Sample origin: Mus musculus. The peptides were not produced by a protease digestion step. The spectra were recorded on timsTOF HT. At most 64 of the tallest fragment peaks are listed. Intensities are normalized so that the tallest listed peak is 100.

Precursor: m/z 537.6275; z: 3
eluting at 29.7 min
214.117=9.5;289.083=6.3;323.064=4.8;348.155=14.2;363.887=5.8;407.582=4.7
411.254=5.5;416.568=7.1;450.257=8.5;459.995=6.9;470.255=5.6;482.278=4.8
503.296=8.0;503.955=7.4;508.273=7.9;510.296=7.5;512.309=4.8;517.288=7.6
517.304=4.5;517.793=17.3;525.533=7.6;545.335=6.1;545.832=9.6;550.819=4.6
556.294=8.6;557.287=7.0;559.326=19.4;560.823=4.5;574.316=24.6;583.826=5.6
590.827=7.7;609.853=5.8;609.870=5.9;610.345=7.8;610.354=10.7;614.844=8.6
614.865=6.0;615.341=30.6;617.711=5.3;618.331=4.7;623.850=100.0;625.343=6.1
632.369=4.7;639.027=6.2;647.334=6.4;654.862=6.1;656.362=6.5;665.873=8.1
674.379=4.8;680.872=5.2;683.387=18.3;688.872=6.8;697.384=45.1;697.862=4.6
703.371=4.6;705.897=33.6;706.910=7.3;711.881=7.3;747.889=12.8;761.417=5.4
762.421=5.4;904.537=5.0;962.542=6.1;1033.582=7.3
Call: VNAGGHKLGLGLEFQA (probable)
Elemental formula: C72H115N21O21 | Mass error: +1.9 ppm | Backbone bonds with an ion: 5 of 15 | Source protein: Non-selective voltage-gated ion channel VDAC1 (Vdac1, Q60932) | Neutral mass: 1609.861 Da | Residues whose order the peaks leave open: V1-N2, A3-L12
Annotated peaks:
214.117=9.5 b2;289.083=6.3 ?;323.064=4.8 ?;348.155=14.2 y3-17;363.887=5.8 ?;407.582=4.7 ?
411.254=5.5 ?;416.568=7.1 ?;450.257=8.5 ?;459.995=6.9 ?;470.255=5.6 ?;482.278=4.8 ?
503.296=8.0 ?;503.955=7.4 ?;508.273=7.9 ?;510.296=7.5 ?;512.309=4.8 ?;517.288=7.6 ?
517.304=4.5 ?;517.793=17.3 ?;525.533=7.6 ?;545.335=6.1 ?;545.832=9.6 ?;550.819=4.6 b12-17^2
556.294=8.6 ?;557.287=7.0 ?;559.326=19.4 b12^2;560.823=4.5 ?;574.316=24.6 ?;583.826=5.6 ?
590.827=7.7 ?;609.853=5.8 ?;609.870=5.9 ?;610.345=7.8 ?;610.354=10.7 ?;614.844=8.6 b13-18^2
614.865=6.0 ?;615.341=30.6 b13-17^2;617.711=5.3 ?;618.331=4.7 ?;623.850=100.0 b13^2;625.343=6.1 ?
632.369=4.7 ?;639.027=6.2 ?;647.334=6.4 b7-17;654.862=6.1 y13-18^2;656.362=6.5 ?;665.873=8.1 ?
674.379=4.8 ?;680.872=5.2 ?;683.387=18.3 ?;688.872=6.8 b14-17^2;697.384=45.1 b14^2;697.862=4.6 ?
703.371=4.6 ?;705.897=33.6 ?;706.910=7.3 ?;711.881=7.3 ?;747.889=12.8 y15-17^2;761.417=5.4 b15^2
762.421=5.4 ?;904.537=5.0 ?;962.542=6.1 ?;1033.582=7.3 ?